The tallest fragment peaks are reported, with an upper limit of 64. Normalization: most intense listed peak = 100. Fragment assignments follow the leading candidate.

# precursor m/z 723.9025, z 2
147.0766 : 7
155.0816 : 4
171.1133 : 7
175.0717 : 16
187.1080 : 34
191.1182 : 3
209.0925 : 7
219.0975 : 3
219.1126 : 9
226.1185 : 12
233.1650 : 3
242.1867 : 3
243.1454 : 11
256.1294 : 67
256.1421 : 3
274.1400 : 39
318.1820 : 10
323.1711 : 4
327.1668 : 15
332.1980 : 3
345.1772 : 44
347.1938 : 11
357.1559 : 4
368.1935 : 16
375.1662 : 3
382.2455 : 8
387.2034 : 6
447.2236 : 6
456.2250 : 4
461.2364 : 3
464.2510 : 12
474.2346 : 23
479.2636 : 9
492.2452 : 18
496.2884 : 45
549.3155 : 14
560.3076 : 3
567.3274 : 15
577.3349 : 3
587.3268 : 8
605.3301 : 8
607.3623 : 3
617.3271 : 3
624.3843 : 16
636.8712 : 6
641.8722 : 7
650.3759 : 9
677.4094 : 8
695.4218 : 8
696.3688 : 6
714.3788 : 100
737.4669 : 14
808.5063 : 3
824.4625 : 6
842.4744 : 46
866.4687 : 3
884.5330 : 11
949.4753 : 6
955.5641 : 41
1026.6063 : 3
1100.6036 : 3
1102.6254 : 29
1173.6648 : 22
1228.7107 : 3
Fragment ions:
y2 +AE: 219.10
y3 +K: 347.19
y4 +N: 461.24
y5 +V: 560.31
y6 +G: 617.33
y7 +P: 714.38
y8 +K: 842.47
y9 +I: 955.56
y10 +F: 1102.63
y11 +A: 1173.66
y12(2+) +V: 636.87
b2 +SS: 175.07
b3 +V: 274.14
b4 +A: 345.18
b5 +F: 492.25
b6 +I: 605.33
b11: 1100.60
b12 +K: 1228.71
b13(2+) +A: 650.38
y7-H2O: 696.37
y8-H2O: 824.46
b3-H2O: 256.13
b4-H2O: 327.17
b5-H2O: 474.23
a2: 147.08
a5: 464.25
a6: 577.33
internal PG: 155.08
internal VA: 171.11
internal SV: 187.11
internal AF-CO: 191.12
internal AF: 219.11
internal IK: 242.19
internal NK: 243.15
internal VAF: 318.18
internal AFI: 332.20
internal PGVN: 368.19
internal KPGV: 382.25
internal PGVNK: 496.29
internal PGVNKA: 567.33
Proposed peptide: SSVAFIKPGVNKAE, confident, 99%
Formula: C65H107N17O20
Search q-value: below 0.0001
Protein match: SLAM family member 5 (Cd84, Q18PI6)
Organism: Mus musculus
Neutral mass: 1445.790 Da
Order not shown by the fragments: none

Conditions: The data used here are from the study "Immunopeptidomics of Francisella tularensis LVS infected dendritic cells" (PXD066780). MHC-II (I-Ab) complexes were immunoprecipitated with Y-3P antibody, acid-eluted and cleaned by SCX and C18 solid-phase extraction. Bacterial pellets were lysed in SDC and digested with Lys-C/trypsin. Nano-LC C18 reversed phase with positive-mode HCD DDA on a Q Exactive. Protease treatment was omitted before the peptides were measured. The measurements were made on Q Exactive.